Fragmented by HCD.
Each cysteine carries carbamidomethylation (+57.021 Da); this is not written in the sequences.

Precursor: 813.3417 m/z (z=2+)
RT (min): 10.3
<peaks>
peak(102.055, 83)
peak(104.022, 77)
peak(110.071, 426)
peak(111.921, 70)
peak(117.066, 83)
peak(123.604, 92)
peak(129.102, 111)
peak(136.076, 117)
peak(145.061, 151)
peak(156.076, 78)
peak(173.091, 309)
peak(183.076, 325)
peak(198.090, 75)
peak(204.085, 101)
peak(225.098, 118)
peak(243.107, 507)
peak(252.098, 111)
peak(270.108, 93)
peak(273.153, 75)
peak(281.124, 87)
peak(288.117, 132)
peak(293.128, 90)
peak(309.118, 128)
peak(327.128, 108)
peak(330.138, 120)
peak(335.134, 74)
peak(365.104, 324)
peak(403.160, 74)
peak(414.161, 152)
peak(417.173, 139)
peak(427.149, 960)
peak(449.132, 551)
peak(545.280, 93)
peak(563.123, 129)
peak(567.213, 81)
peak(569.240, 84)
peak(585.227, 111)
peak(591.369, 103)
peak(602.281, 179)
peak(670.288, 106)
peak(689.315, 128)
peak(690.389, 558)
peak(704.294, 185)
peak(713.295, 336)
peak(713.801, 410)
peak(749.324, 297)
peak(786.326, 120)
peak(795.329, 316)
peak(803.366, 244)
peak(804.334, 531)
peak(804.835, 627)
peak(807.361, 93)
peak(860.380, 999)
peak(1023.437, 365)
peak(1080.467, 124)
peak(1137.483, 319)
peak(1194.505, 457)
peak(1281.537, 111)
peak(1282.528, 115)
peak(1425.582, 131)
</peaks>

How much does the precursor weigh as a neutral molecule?
With 1.00728 as the proton mass, (m/z − 1.00728) × 2 = 1624.669 Da.

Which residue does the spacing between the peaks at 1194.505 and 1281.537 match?
The gap comes to 87.032. The residue that fits is serine (S), residue mass 87.032.

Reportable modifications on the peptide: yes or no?
No, none to report.

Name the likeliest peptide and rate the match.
{"EASGSGGGYGGGSGKSSHS": 0.99}

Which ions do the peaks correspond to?
a1 (102.055) | immonium H (110.071) | internal SG-CO (117.066) | immonium Y (136.076) | internal SG (145.061) | a2 (173.091) | b2-H2O (183.076) | y2-H2O (225.098) | y2 (243.107) | b3-H2O (270.108) | internal SGK (273.153) | b3 (288.117) | b4-H2O (327.128) | y3 (330.138) | internal GGGY (335.134) | b5-H2O (414.161) | y4 (417.173) | y13++ (569.240) | b8-H2O (585.227) | y6 (602.281) | y7 (689.315) | y17-H2O++ (704.294) | y17++ (713.295) | y17++ iso1 (713.801) | y9-NH3 (786.326) | y9 (803.366) | parent-H2O++ (804.334) | parent-NH3++ (804.835) | y10 (860.380) | y11 (1023.437) | y12 (1080.467) | y13 (1137.483) | y14 (1194.505) | y15 (1281.537) | y17 (1425.582)